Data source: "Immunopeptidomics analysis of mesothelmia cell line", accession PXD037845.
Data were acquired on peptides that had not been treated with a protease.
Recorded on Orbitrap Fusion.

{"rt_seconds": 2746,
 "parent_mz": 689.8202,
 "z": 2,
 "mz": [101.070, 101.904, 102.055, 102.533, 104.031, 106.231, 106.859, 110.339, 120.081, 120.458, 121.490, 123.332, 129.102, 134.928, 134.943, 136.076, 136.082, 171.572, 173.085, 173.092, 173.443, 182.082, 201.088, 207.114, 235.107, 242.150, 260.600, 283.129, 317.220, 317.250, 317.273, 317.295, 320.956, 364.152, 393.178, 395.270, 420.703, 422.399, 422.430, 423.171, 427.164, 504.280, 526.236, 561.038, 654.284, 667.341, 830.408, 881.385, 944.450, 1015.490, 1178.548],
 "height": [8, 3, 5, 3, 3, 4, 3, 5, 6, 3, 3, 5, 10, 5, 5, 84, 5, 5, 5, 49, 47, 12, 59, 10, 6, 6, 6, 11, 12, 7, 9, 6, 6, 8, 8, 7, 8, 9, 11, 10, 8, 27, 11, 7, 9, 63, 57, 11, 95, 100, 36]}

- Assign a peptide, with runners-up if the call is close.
  AEYANYYTREV (confidence 99%)

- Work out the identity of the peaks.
  102.055 (immonium E), 136.076 (immonium Y), 173.092 (a2), 201.088 (b2), 207.114 (internal YA-CO), 235.107 (internal YA), 364.152 (b3), 504.280 (y4), 667.341 (y5), 830.408 (y6), 944.450 (y7), 1015.490 (y8), 1178.548 (y9)

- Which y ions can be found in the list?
  y4, y5, y6, y7, y8 and y9.

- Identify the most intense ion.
  m/z 1015.490, ion y8, the last 8 residues (ANYYTREV), charge 1+.

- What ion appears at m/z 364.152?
  m/z: 364.152 | Ion: b3 | Description: the first 3 residues (AEY), charge 1+

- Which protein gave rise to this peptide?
  Splicing factor 3B subunit 1 (SF3B1, O75533), residues 759 to 769.